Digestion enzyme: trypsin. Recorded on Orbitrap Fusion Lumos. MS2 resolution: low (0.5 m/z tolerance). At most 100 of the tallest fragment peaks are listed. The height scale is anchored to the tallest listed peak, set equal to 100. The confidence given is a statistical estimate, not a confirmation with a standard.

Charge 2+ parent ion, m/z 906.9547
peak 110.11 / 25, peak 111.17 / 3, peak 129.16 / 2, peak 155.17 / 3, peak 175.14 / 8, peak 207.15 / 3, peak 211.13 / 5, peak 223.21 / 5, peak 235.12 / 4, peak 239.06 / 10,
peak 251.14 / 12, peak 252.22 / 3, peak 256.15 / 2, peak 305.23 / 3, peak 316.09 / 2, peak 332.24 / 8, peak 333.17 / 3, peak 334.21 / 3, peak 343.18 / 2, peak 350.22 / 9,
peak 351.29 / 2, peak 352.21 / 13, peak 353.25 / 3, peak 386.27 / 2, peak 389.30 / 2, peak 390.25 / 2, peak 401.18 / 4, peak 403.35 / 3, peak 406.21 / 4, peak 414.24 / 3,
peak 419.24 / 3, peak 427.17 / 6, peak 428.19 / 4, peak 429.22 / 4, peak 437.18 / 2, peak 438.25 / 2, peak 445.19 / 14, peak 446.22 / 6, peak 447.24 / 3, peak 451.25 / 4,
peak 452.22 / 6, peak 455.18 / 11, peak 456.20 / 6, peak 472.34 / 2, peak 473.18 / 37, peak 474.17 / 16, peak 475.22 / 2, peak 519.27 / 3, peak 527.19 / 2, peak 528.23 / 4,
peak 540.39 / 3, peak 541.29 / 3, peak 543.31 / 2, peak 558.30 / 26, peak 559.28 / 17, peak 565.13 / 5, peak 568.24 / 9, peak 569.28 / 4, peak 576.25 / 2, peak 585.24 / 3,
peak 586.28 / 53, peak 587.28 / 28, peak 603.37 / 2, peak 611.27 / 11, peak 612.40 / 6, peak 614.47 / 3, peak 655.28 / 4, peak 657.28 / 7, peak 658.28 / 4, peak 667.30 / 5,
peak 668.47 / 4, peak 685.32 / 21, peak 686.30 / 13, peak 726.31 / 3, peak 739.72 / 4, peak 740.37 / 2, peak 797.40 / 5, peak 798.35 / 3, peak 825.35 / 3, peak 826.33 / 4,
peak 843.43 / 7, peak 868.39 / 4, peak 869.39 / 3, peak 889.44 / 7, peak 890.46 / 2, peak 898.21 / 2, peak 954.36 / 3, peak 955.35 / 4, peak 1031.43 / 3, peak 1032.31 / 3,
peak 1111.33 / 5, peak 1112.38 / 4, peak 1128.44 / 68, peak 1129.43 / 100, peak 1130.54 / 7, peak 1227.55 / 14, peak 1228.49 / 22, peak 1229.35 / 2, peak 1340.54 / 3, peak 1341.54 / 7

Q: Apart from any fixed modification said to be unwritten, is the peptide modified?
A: No.

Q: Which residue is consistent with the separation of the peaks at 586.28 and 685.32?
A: The step is 99.04; valine (V) has residue mass 99.07 and matches it.

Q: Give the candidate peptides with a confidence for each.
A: SFTHLVPYAGEHAVER [0.99]

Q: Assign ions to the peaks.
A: y1 +R (175.14), y5 (611.27), y6 +E (740.37), y7 +G (797.40), y8 +A (868.39), y9 +Y (1031.43), y10 +P (1128.44), y11 +V (1227.55), b2 +SF (235.12), b4 +TH (473.18), b5 +L (586.28), b6 +V (685.32), b4-H2O (455.18), b5-H2O (568.24), b6-H2O (667.30), a2 (207.15), a4 (445.19), a5 (558.30), a6 (657.28), imm H (110.11), b5-H2O 13C (569.28), y7 13C (798.35), y8 13C (869.39)

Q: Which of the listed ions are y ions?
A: y1, y5, y6, y7, y8, y9, y10 and y11.

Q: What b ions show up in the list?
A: b2, b4, b5 and b6.

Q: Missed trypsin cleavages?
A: No.